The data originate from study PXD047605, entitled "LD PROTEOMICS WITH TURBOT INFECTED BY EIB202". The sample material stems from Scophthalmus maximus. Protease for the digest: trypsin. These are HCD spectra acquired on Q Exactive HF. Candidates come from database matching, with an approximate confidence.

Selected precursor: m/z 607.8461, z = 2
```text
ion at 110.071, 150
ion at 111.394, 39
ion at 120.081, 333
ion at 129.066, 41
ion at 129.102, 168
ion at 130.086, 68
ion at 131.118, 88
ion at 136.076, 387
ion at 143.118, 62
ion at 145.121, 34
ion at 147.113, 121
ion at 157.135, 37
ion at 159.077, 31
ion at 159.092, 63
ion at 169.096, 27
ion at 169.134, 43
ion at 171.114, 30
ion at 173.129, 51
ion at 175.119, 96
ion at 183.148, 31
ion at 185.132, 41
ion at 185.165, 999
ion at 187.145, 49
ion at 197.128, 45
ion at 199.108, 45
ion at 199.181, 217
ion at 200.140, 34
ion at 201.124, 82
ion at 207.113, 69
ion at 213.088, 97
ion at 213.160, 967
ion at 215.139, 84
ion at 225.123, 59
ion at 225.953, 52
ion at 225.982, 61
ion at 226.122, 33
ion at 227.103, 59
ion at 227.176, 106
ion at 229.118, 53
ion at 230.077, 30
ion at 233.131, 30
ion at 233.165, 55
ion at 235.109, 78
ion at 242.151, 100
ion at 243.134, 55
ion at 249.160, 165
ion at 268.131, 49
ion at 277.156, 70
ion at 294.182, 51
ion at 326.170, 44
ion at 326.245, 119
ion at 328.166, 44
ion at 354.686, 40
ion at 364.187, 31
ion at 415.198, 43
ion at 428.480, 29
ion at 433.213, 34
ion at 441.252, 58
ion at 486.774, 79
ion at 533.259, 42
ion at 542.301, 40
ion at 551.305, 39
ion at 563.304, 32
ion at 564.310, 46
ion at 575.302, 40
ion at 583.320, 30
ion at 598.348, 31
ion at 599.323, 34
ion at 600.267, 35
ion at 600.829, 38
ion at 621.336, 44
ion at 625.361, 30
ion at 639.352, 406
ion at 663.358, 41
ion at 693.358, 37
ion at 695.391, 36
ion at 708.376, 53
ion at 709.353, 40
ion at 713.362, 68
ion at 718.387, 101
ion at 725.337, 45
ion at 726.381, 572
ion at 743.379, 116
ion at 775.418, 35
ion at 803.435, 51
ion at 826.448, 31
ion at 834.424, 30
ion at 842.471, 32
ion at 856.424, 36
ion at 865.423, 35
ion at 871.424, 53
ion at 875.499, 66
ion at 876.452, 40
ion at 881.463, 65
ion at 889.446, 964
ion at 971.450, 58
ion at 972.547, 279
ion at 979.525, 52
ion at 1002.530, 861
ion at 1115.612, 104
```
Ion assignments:
147.113 y1 +K
294.182 y2 +F
441.252 y3 +F
542.301 y4 +T
639.352 y5 +P
726.381 y6 +S
889.446 y7 +Y
1002.530 y8 +I
1115.612 y9 +L
213.160 b2 +VL
326.245 b3 +I
129.102 y1-H2O
130.086 y1-NH3
277.156 y2-NH3
621.336 y5-H2O
708.376 y6-H2O
709.353 y6-NH3
354.686 y6-H2O²⁺
185.165 a2
171.114 internal-PT-CO
199.108 internal-PT
199.181 internal-LI-CO
227.176 internal-LI
364.187 internal-IYS
120.081 imm(F)
136.076 imm(Y)
Interpretation: VLIYSPTFFK
Match confidence: very strong
Other contenders: -
Formula: C62H91N11O14 | Theoretical neutral mass: 1213.6747 Da | Error: +2.4 ppm | Bond coverage: 9 of 9 | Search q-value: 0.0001 | Residues whose order the peaks leave open: none